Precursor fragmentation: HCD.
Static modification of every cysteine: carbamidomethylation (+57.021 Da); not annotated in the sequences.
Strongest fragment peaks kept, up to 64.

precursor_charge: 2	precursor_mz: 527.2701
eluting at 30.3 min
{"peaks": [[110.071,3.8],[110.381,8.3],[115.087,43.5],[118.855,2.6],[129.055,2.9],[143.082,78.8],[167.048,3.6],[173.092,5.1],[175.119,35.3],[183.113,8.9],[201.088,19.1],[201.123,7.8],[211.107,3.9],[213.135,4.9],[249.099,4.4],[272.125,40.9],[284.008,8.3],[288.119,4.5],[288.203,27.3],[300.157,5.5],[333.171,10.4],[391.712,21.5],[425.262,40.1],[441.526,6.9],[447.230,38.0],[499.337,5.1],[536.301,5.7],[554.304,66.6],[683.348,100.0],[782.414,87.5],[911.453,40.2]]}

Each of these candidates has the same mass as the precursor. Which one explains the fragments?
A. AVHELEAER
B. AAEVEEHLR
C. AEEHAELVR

Answer: B, AAEVEEHLR.

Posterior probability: 99%
Annotation: {"175.119": "y1", "288.203": "y2", "425.262": "y3", "554.304": "y4", "683.348": "y5", "782.414": "y6", "391.712": "y6++", "911.453": "y7", "143.082": "b2", "272.125": "b3", "333.171": "y5-H2O++", "447.230": "y7-H2O++", "115.087": "a2", "173.092": "int AE-CO", "201.088": "int AE", "300.157": "int AEV", "110.071": "H immonium"}